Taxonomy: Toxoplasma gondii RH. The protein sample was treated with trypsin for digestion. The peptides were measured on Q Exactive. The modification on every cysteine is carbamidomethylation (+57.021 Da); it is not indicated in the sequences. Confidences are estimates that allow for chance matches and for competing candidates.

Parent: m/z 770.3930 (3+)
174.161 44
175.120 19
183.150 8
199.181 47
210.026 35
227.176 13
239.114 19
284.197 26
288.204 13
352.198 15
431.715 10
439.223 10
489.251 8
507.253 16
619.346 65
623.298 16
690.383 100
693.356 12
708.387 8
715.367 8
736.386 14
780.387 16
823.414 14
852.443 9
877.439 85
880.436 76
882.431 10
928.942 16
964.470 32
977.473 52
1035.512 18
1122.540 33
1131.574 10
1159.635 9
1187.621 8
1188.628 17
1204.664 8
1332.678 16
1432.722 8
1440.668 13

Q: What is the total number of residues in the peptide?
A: Peptide length = 23 residues.

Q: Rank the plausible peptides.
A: RSMTFLSGPPISASPSSVSSSAR - 99%

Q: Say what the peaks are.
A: y1 (175.120), y5 (507.253), y7 (693.356), y8 (780.387), y9 (877.439), y9++ (439.223), y10 (964.470), y11 (1035.512), y12 (1122.540), y14 (1332.678), y15++ (715.367), b5 (623.298), b6 (736.386), b7 (823.414), b8 (880.436), b9++ (489.251), b11 (1187.621), b14 (1432.722), b8-H2O++ (431.715), a6 (708.387), a8 (852.443), a11 (1159.635)